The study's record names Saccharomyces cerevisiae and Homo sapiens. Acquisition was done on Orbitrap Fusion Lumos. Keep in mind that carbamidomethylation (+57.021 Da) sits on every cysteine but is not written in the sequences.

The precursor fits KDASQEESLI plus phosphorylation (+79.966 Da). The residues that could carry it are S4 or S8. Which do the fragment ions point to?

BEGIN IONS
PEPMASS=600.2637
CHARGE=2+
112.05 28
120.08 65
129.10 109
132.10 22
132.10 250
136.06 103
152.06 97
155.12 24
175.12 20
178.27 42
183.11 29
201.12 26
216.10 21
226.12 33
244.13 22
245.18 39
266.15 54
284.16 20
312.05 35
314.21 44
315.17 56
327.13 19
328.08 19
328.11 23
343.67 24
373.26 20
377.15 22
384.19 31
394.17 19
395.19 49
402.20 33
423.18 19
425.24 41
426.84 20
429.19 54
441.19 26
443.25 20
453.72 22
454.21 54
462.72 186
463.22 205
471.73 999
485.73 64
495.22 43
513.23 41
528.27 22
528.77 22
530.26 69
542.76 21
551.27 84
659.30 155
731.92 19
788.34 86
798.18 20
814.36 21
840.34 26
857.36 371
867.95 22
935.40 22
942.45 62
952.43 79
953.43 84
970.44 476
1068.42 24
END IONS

S8 bears the modification, and the peptide is KDASQEES[Phospho]LI. Looking at b5 at 530.26, b6 at 659.30 and b7 at 788.34, the match is with S8, not with S4.

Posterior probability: 0.99
Annotation:
132.10 y1 +I
245.18 y2 +L
244.13 b2 +KD
315.17 b3 +A
402.20 b4 +S
530.26 b5 +Q
659.30 b6 +E
788.34 b7 +E
1068.42 b9 +S[Phospho]L
314.21 y3-98
394.17 y3-18
443.25 y4-98
226.12 b2-18
384.19 b4-18
513.23 b5-17
857.36 b8-98
429.19 b8-98^2
970.44 b9-98
485.73 b9-98^2
551.27 prec-98^2
216.10 int. SQ